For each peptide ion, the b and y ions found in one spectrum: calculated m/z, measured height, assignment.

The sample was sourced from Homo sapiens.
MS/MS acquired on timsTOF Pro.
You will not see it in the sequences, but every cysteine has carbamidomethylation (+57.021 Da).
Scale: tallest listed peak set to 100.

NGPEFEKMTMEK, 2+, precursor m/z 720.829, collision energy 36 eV
398.167 97 b4
407.196 86 y3
508.244 76 y4
639.284 58 y5
767.379 100 y6
896.422 69 y7
933.413 33 b8
1034.461 11 b9
1043.490 23 y8
1165.502 64 b10
1172.533 61 y9
1269.585 38 y10
1326.607 35 y11

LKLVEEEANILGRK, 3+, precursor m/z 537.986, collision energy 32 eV
355.270 53 b3
360.235 49 y3
473.319 100 y4
513.777 78 b9^2
515.288 59 y9^2
583.381 48 b5
586.404 78 y5
629.344 49 y11^2
700.446 58 y6
771.484 48 y7
841.467 31 b7
900.526 55 y8
912.504 37 b8
1026.547 7 b9
1029.569 45 y9
1158.611 47 y10

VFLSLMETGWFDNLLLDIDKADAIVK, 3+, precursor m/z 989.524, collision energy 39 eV
247.144 45 b2
359.265 78 y3
447.260 72 b4
691.385 86 b6
744.461 79 y7
859.488 40 y8
995.038 85 y17^2
1023.549 92 y18^2
1074.073 65 y19^2
1138.594 63 y20^2
1204.114 85 y21^2
1260.656 32 y22^2
1304.172 100 y23^2
1304.654 69 b23^2

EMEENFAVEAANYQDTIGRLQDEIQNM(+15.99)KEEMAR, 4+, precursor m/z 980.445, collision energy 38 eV
261.090 62 b2
519.176 100 b4
576.760 27 y9^2
633.218 99 b5
633.302 99 y10^2
780.287 77 b6
819.367 58 y13^2
851.324 26 b7
950.392 88 b8
982.470 82 y16^2
1147.049 27 y19^2
1152.514 50 y9